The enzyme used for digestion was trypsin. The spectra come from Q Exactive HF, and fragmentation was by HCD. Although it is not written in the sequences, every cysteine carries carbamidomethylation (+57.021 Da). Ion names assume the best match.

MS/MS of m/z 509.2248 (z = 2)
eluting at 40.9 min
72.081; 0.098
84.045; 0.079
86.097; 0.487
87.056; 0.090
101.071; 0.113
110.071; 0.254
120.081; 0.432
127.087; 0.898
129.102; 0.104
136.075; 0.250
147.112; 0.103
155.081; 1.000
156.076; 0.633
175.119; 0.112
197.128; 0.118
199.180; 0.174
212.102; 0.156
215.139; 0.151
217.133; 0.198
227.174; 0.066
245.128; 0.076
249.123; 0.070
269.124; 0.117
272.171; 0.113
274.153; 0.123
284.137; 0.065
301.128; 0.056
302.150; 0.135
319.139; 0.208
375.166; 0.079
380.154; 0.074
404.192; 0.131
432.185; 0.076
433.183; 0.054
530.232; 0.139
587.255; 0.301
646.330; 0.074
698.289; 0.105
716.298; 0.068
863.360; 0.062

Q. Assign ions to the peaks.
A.
84.045 immonium E-18
87.056 immonium N
110.071 immonium H
120.081 immonium F
127.087 a2
136.075 immonium Y
155.081 b2
156.076 y1
212.102 internal PN
217.133 internal PF-28
245.128 internal PF
269.124 internal GPN
274.153 a3
284.137 b3-18
301.128 y2-18
302.150 b3
319.139 y2
375.166 internal PNY
432.185 y7^2
433.183 y3
530.232 y4
587.255 y5
698.289 y6-18
716.298 y6
863.360 y7

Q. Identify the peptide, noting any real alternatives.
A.
  GPFEGPNYH	confident